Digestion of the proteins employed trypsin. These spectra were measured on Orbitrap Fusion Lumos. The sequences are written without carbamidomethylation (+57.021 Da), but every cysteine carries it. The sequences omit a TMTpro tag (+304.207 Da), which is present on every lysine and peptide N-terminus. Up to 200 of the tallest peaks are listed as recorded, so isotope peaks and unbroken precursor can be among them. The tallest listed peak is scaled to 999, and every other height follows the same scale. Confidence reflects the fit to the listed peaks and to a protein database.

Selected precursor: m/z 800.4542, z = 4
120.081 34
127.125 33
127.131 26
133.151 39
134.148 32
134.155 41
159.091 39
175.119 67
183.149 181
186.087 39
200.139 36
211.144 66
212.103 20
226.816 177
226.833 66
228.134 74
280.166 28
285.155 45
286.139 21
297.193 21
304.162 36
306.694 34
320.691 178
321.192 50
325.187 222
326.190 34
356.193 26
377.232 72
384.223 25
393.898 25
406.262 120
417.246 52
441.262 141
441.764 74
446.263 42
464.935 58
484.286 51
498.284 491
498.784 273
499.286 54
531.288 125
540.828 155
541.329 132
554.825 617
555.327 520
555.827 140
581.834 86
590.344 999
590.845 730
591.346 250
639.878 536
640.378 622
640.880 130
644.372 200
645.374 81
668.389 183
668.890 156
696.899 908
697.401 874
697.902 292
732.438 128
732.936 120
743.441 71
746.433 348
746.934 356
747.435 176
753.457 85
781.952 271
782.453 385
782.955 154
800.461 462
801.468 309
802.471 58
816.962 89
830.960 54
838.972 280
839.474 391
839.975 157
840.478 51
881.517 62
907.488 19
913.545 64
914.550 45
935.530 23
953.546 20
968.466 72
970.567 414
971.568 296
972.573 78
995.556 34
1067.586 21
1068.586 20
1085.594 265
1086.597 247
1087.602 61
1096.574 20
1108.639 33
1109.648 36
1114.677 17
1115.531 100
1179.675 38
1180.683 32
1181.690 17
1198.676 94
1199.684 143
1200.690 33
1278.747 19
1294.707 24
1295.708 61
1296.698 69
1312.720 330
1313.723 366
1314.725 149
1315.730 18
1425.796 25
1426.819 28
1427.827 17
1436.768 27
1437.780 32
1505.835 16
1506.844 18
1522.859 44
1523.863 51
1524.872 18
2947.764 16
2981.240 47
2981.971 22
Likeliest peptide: TPHIQNLAVGGVANPINLDGLGVLNLER, near certain
Error: +1.0 ppm | Explained intensity: 83% | Bonds covered: 25 of 27 | Observed mass: 3197.788 Da | Order not fixed by the main ion series: P2-H3, L21-G22
Peak identities:
tag reporter: 127.125
tag reporter: 127.131
tag reporter: 133.151
tag reporter: 134.148
tag reporter: 134.155
y1: 175.119
int(PI-CO): 183.149
int(AN): 186.087
int(NL-CO): 200.139
int(PI): 211.144
int(NP): 212.103
int(NL): 228.134
int(VAN): 285.155
int(LDG): 286.139
y2: 304.162
b3²⁺: 320.691
b3²⁺ M+1: 321.192
int(NPI): 325.187
int(NPI) M+1: 326.190
int(IQN): 356.193
b4²⁺: 377.232
int(GVLN): 384.223
b1: 406.262
y3: 417.246
b5²⁺: 441.262
b5²⁺ M+1: 441.764
b6²⁺: 498.284
b6²⁺ M+1: 498.784
b6²⁺ M+2: 499.286
y4: 531.288
b7²⁺: 554.825
b7²⁺ M+1: 555.327
b7²⁺ M+2: 555.827
b8-NH3²⁺: 581.834
b8²⁺: 590.344
b8²⁺ M+1: 590.845
b8²⁺ M+2: 591.346
b9²⁺: 639.878
b3: 640.378
y5: 644.372
y5 M+1: 645.374
b10²⁺: 668.389
b10²⁺ M+1: 668.890
b11²⁺: 696.899
b11²⁺ M+1: 697.401
b11²⁺ M+2: 697.902
y6: 743.441
b12²⁺: 746.433
b12²⁺ M+1: 746.934
b12²⁺ M+2: 747.435
b4: 753.457
b13²⁺: 781.952
y7-H2O: 782.453
b14²⁺: 838.972
b14²⁺ M+1: 839.474
b14²⁺ M+2: 839.975
b14²⁺ M+3: 840.478
b5: 881.517
y8: 913.545
y8 M+1: 914.550
b16-NH3²⁺: 935.530
y9-NH3: 953.546
y9: 970.567
y9 M+1: 971.568
y9 M+2: 972.573
b6: 995.556
y10-H2O: 1067.586
y10-H2O M+1: 1068.586
y10: 1085.594
y10 M+1: 1086.597
y10 M+2: 1087.602
b7: 1108.639
b7 M+1: 1109.648
b8: 1179.675
b8 M+1: 1180.683
b8 M+2: 1181.690
y11: 1198.676
b9: 1278.747
y12-H2O: 1294.707
y12: 1312.720
y12 M+1: 1313.723
y12 M+2: 1314.725
y12 M+3: 1315.730
y13: 1425.796
y14-NH3: 1505.835
y14-NH3 M+1: 1506.844
y14: 1522.859
y14 M+1: 1523.863
y14 M+2: 1524.872